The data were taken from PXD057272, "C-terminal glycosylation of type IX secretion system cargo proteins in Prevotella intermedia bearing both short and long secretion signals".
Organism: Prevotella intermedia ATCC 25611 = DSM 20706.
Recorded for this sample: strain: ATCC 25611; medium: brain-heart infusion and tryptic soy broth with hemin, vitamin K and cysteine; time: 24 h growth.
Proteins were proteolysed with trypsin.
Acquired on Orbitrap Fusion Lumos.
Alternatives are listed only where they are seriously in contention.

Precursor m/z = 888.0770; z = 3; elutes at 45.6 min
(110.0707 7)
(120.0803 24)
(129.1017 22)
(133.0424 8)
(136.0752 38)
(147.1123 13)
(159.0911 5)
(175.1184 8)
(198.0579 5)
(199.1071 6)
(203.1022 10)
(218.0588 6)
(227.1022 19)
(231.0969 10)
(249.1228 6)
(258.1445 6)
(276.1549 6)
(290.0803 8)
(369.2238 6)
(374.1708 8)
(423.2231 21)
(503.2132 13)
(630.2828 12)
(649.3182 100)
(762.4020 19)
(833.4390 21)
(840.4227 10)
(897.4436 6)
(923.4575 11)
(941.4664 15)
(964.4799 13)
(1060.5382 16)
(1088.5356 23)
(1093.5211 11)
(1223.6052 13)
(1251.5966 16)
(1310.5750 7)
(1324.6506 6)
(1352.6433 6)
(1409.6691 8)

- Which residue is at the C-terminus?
  Lysine, symbol K.

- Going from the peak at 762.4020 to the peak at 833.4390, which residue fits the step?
  Subtraction gives 71.0370, which matches the residue mass of alanine (A) (71.0371).

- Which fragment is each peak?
  147.1123,y1
276.1549,y2
423.2231,y3
649.3182,y5
762.4020,y6
833.4390,y7
964.4799,y8
1093.5211,y9
1310.5750,y11
231.0969,b2
630.2828,b5
840.4227,b7
941.4664,b8
1088.5356,b9
1251.5966,b10
1352.6433,b11
1409.6691,b12
129.1017,y1-H2O
258.1445,y2-H2O
923.4575,b8-H2O
203.1022,a2
1060.5382,a9
1223.6052,a10
1324.6506,a11
199.1071,int(PE-CO)
218.0588,int(GC(+57.02))
227.1022,int(PE)
249.1228,int(TF)
290.0803,int(C(+57.02)E)
374.1708,int(PEF)
503.2132,int(PEFE)
120.0803,Imm-F
133.0424,Imm-C(cam)
136.0752,Imm-Y

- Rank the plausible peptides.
  TEENRPLTFYTGC(+57.02)EMALPEFEK
Confidence: 99%